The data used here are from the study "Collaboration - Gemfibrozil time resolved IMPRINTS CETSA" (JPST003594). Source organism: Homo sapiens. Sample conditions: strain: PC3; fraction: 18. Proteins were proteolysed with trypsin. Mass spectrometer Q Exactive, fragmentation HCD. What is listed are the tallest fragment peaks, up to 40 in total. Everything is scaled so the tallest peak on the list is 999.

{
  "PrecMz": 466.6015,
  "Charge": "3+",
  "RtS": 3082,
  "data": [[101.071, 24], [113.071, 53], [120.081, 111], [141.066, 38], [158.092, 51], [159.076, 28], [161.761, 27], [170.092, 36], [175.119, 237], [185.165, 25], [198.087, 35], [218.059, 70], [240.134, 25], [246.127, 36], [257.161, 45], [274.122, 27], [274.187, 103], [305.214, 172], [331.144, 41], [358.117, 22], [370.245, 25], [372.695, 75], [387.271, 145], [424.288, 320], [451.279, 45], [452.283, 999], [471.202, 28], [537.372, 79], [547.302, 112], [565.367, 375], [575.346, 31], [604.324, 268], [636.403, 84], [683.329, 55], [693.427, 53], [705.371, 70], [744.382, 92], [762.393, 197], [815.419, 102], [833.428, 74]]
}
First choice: (tmtpro)-FIAGTGC(cam)LVR (almost certain)
Chemical formula: C56[13C]7H105N15[15N]2O16S; Precursor mass error: +0.4 ppm; Bonds covered: 9 of 9; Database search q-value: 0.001; Protein's organism: Homo sapiens; Residues the ladder does not order: none
Fragment ions: 175.119: y1, 274.187: y2, 387.271: y3, 547.302: y4, 604.324: y5, 705.371: y6, 762.393: y7, 833.428: y8, 452.283: b1, 565.367: b2, 636.403: b3, 693.427: b4, 158.092: y1-17, 257.161: y2-17, 370.245: y3-17, 744.382: y7-18, 372.695: y7-18^2+, 815.419: y8-18, 424.288: a1, 537.372: a2, 141.066: internal GT-18, 159.076: internal GT, 218.059: internal GC(cam), 246.127: internal C(cam)L-28, 274.122: internal C(cam)L, 331.144: internal GC(cam)L, 120.081: imm(F), 305.214: intact tag